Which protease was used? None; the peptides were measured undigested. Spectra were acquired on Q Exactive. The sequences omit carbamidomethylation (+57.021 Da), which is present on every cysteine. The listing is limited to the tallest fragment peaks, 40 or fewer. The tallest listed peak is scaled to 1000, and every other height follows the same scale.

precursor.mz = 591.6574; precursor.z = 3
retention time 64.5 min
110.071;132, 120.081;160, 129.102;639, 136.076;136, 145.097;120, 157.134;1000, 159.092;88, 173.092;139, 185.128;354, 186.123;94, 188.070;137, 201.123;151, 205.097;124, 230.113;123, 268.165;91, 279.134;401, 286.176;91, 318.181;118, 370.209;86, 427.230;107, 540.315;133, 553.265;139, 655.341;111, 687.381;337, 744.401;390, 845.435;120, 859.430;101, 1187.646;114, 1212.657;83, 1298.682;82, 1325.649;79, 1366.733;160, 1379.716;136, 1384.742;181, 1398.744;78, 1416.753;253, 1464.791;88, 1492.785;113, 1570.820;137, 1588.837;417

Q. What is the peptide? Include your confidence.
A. AITATQKTVDGPSGKLW
Reliability: 0.99

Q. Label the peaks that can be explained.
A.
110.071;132 none, 120.081;160 none, 129.102;639 none, 136.076;136 none, 145.097;120 TA-CO internal, 157.134;1000 a2, 159.092;88 Imm-W, 173.092;139 TA internal, 185.128;354 b2, 186.123;94 GK internal, 188.070;137 none, 201.123;151 TV internal, 205.097;124 y1, 230.113;123 TQ internal, 268.165;91 b3-H2O, 279.134;401 none, 286.176;91 b3, 318.181;118 y2, 370.209;86 PSGK internal, 427.230;107 none, 540.315;133 none, 553.265;139 none, 655.341;111 b14-H2O++, 687.381;337 y6, 744.401;390 y7, 845.435;120 none, 859.430;101 y8, 1187.646;114 y11, 1212.657;83 none, 1298.682;82 y12-NH3, 1325.649;79 none, 1366.733;160 none, 1379.716;136 none, 1384.742;181 none, 1398.744;78 y13-H2O, 1416.753;253 y13, 1464.791;88 none, 1492.785;113 none, 1570.820;137 y15-H2O, 1588.837;417 y15

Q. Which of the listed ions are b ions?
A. b2 and b3.

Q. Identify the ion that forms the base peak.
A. m/z 157.134 is identified as a2, representing the first 2 residues (AI), charge 1+, minus CO.

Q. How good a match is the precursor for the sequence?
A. theoretical_mz=591.6562; error=+2.0 ppm.